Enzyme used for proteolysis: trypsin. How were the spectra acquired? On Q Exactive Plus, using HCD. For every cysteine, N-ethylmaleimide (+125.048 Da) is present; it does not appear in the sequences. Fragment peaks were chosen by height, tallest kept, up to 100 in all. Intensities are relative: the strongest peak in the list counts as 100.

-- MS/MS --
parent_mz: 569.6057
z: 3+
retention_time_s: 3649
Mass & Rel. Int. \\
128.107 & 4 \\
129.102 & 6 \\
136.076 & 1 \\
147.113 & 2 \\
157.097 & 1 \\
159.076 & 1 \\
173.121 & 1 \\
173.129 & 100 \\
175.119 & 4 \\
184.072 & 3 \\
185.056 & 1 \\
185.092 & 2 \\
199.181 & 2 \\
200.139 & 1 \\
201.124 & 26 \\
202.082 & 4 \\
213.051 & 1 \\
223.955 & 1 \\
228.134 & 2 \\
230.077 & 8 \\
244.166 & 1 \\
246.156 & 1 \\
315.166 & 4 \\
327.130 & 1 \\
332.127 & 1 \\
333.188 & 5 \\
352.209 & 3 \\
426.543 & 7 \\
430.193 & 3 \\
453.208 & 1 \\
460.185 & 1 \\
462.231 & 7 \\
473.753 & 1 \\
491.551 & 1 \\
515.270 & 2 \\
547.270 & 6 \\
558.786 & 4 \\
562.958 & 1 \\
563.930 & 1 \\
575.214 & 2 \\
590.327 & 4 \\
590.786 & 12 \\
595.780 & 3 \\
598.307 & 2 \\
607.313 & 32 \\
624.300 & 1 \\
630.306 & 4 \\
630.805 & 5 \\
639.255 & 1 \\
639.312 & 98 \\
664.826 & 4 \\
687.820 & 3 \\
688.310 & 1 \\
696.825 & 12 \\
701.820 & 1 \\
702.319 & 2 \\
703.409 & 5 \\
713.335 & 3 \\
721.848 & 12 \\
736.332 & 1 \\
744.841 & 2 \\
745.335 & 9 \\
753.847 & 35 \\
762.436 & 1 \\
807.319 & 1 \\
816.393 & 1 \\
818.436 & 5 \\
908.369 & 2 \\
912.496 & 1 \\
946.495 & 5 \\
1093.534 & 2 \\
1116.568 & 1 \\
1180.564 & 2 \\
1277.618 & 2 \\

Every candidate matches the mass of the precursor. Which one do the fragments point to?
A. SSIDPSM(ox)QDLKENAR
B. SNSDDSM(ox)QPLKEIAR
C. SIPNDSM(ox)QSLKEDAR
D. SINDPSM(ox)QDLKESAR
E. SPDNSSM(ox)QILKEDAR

Answer: D (SINDPSM(ox)QDLKESAR). The matched b and y ions number 2 for A, 3 for B, 11 for C, 22 for D and 3 for E.

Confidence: 99%
Explained peaks: int PS-CO = 157.097; int SA = 159.076; a2 = 173.129; y1 = 175.119; int PS = 185.092; int IN-CO = 200.139; b2 = 201.124; int ND-CO = 202.082; int IN = 228.134; int ND = 230.077; y2 = 246.156; b3 = 315.166; int NDP = 327.130; int PSM(ox) = 332.127; y3 = 333.188; y6++ = 352.209; b4 = 430.193; int PSM(ox)Q = 460.185; y4 = 462.231; y8++ = 473.753; y9-CH4SO++ = 515.270; y9++ = 547.270; y10-CH4SO++ = 558.786; precursor-NH3+++ = 563.930; int PSM(ox)QD = 575.214; y5 = 590.327; y10++ = 590.786; y11-CH4SO++ = 607.313; y11-H2O++ = 630.306; y11-NH3++ = 630.805; y11++ = 639.312; y12-CH4SO++ = 664.826; b12++ = 687.820; y12-NH3++ = 688.310; y12++ = 696.825; y6 = 703.409; y13-CH4SO++ = 721.848; y13-H2O++ = 744.841; y13-NH3++ = 745.335; y13++ = 753.847; y7 = 818.436; y8 = 946.495; y9 = 1093.534; y10-CH4SO = 1116.568; y10 = 1180.564; y11 = 1277.618